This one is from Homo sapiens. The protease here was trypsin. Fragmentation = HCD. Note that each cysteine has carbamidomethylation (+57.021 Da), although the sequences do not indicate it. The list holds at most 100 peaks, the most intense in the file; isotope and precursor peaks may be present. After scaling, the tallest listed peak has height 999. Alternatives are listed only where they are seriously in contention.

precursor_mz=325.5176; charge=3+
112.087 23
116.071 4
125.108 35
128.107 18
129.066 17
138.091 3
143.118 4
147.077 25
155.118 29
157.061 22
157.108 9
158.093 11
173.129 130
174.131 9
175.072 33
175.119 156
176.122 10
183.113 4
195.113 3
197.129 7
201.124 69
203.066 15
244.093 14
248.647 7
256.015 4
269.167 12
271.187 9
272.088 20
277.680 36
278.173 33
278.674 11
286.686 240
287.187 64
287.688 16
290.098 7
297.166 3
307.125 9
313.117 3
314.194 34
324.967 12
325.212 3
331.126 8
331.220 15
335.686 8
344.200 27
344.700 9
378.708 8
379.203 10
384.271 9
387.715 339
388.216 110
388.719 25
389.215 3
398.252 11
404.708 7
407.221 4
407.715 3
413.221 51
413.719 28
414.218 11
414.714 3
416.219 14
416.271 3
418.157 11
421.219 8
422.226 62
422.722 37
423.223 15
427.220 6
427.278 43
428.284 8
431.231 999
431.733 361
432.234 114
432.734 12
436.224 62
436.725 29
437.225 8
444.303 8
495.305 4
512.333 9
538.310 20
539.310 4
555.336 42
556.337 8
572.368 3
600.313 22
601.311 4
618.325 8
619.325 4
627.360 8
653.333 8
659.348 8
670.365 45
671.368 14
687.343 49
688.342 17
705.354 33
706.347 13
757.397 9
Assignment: LSSDQIRR 0.99
PTMs: none
Molecular formula: C39H71N15O14
Theoretical neutral mass: 973.5305 Da
Precursor error: +0.5 ppm
Source protein: Phosphatidate phosphatase LPIN3 (LPIN3, Q9BQK8)
Protein positions: 596-603
Protein's organism: Homo sapiens
Measured neutral mass: 973.531 Da
Order not shown by the fragments: none
Explained peaks:
mz,ion
112.087,imm R-NH3
147.077,int SS-CO
157.061,int SS-H2O
157.108,y1-H2O
158.093,y1-NH3
173.129,a2
174.131,a2 isotope
175.072,int SS
175.119,y1
176.122,y1 isotope
183.113,b2-H2O
201.124,b2
203.066,int SD
244.093,int DQ
272.088,int SSD-H2O
278.173,y4-NH3 2+
278.674,y4-NH3 2+ isotope
286.686,y4 2+
287.187,y4 2+ isotope
287.688,y4 2+ 2nd isotope
290.098,int SSD
313.117,int SDQ-H2O
314.194,y2-NH3
331.126,int SDQ
331.220,y2
335.686,y5-NH3 2+
344.200,y5 2+
344.700,y5 2+ isotope
378.708,y6-H2O 2+
379.203,y6-NH3 2+
387.715,y6 2+
388.216,y6 2+ isotope
388.719,y6 2+ 2nd isotope
398.252,int QIR
418.157,int SSDQ
422.226,y7-H2O 2+
422.722,y7-NH3 2+
423.223,y7-NH3 2+ isotope
427.278,y3-NH3
428.284,y3-NH3 isotope
431.231,y7 2+
431.733,y7 2+ isotope
432.234,y7 2+ 2nd isotope
432.734,y7 2+ 3rd isotope
444.303,y3
555.336,y4-NH3
556.337,y4-NH3 isotope
572.368,y4
670.365,y5-NH3
671.368,y5-NH3 isotope
757.397,y6-NH3